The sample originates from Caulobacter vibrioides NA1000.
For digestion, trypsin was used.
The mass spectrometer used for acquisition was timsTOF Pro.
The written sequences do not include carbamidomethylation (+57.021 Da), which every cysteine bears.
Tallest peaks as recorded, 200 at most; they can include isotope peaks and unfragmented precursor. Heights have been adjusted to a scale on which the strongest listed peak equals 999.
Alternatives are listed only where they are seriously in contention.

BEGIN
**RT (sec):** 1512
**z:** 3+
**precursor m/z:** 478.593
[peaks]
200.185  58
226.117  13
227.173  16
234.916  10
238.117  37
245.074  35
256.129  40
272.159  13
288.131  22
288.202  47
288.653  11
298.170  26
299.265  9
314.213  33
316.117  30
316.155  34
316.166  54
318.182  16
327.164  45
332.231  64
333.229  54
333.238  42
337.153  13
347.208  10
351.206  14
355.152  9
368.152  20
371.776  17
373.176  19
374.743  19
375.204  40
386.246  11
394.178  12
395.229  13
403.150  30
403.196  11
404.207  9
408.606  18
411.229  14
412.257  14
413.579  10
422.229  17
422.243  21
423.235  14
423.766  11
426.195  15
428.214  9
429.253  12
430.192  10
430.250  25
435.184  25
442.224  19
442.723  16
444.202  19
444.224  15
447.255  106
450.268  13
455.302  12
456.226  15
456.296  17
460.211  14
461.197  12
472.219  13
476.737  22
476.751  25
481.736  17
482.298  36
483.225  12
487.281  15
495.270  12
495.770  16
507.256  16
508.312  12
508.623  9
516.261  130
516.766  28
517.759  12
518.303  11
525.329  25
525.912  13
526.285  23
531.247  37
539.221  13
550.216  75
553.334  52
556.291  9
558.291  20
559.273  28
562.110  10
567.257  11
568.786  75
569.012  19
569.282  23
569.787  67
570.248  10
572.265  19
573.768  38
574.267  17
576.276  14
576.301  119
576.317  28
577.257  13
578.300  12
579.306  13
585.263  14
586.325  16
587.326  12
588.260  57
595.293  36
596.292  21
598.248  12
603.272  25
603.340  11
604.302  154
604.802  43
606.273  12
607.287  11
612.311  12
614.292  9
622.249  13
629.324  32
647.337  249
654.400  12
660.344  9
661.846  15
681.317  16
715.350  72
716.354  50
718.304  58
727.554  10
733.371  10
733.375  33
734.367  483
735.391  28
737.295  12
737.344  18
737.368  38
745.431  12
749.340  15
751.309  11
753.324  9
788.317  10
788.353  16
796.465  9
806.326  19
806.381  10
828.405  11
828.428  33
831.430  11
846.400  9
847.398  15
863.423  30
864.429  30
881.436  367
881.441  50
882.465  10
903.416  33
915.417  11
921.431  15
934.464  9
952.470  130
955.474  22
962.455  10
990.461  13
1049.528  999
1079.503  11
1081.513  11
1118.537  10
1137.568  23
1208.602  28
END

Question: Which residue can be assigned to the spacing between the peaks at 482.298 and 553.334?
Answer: The spacing of 71.036 matches alanine (A), whose residue mass is 71.037.

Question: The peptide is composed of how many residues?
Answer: It has 14 residues.

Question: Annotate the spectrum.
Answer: y3 332.231 | y4 447.255 | y5 576.301 | y5(2+) 288.653 | y6 647.337 | y7 734.367 | y8 881.436 | y9 952.470 | y9(2+) 476.737 | y10 1049.528 | y11(2+) 568.786 | y12(2+) 604.302 | b2 227.173 | b5 482.298 | b6 553.334 | y5-H2O 558.291 | y5-NH3 559.273 | y6-H2O 629.324 | y8-H2O 863.423 | y9-H2O 934.464 | y10-H2O(2+) 516.261 | y11-H2O 1118.537 | y12-H2O(2+) 595.293 | ASP-H2O internal 238.117 | ASP internal 256.129 | IAS internal 272.159 | PAF internal 316.166 | ASPA internal 327.164 | SPAF internal 403.196 | EDKG internal 430.192 | y10-H2O(2+) iso1 516.766 | y12(2+) iso1 604.802 | y8-H2O iso1 864.429

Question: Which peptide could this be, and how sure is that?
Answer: LIASPAFSAEDKGK [99%]